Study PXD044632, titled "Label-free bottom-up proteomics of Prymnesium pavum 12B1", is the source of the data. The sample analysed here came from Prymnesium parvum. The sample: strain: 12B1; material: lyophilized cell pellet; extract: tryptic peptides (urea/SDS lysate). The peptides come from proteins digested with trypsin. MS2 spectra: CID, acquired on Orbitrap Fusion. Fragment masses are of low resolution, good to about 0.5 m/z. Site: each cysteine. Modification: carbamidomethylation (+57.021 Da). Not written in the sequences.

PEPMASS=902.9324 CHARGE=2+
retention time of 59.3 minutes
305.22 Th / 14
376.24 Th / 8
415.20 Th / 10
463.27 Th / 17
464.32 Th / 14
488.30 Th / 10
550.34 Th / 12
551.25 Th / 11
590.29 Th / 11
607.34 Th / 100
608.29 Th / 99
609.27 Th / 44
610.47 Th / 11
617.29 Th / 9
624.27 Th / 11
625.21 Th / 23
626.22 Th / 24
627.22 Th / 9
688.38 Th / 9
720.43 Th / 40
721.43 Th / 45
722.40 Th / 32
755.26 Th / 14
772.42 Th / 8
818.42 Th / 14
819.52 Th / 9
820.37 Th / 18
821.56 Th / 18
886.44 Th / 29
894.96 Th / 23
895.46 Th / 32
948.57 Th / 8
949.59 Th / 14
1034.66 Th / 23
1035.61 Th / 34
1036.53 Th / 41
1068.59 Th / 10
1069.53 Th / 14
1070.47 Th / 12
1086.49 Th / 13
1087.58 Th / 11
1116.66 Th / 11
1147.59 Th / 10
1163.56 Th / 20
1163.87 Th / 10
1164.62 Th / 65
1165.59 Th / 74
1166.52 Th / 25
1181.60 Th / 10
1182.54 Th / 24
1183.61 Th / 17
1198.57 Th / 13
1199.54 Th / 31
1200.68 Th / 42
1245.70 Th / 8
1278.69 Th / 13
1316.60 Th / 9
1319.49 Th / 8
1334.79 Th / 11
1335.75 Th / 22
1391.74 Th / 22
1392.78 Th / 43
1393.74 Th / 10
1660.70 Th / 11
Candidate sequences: {"GNNEGGIESQVIGSSASAK": "very strong"}
PTMs: none
Formula: C72H121N23O31
Monoisotopic mass: 1803.8599 Da
Precursor error: -5.3 ppm
Intensity explained: 23%
Backbone bonds with an ion: 9 of 18
Taxon: Prymnesium parvum
Order not shown by the fragments: G1-E4, G5-I7, S9-V11, S17-K19
What each peak is: 305.22 y3, 376.24 y4, 415.20 b4, 463.27 y5, 550.34 y6, 590.29 y7-NH3, 607.34 y7, 624.27 b7-H2O, 625.21 b7-NH3, 720.43 y8, 1034.66 y11, 1068.59 b11-NH3, 1163.56 y12, 1181.60 b12-NH3, 1198.57 b12, 1316.60 y14-NH3